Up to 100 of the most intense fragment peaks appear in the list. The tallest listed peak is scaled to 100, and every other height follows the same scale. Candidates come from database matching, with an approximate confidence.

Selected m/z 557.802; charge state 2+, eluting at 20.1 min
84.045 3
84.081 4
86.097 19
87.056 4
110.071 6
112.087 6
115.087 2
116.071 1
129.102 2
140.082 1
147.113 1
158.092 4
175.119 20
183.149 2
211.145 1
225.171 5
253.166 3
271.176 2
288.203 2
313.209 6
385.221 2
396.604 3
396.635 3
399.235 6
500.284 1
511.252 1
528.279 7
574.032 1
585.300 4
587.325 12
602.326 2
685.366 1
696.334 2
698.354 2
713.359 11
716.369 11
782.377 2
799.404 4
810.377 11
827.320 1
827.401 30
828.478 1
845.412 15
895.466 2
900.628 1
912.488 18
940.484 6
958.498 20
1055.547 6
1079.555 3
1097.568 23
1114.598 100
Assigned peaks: 84.045 = Imm-E-H2O; 86.097 = Imm-L/I; 87.056 = Imm-N; 112.087 = Imm-R-NH3; 158.092 = y1-NH3+; 175.119 = y1+; 253.166 = b2-NH3+; 271.176 = y2-NH3+; 288.203 = y2+; 385.221 = y3-NH3+; 399.235 = b3+; 500.284 = a4+; 511.252 = b4-NH3+; 528.279 = b4+; 585.300 = b5+; 587.325 = y5+; 685.366 = a6+; 696.334 = b6-NH3+; 698.354 = y6-H2O+; 713.359 = b6+; 716.369 = y6+; 799.404 = a7+; 810.377 = b7-NH3+; 827.401 = b7+; 845.412 = y7+; 912.488 = a8+; 940.484 = b8+; 958.498 = y8+; 1114.598 = precursor+
Call: RLEEGQNIR
P(correct): 0.99
Formula: C45H79N17O16
Calculated mass: 1113.5891 Da
Explained intensity: 81%
Cleavages seen: 8 of 8
From protein: Putative gaba(A) receptor-associated protein (G4V6Z2)
Protein positions: 14-22
Order not shown by the fragments: none

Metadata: Taxon: Schistosoma mansoni. The digest was prepared with trypsin.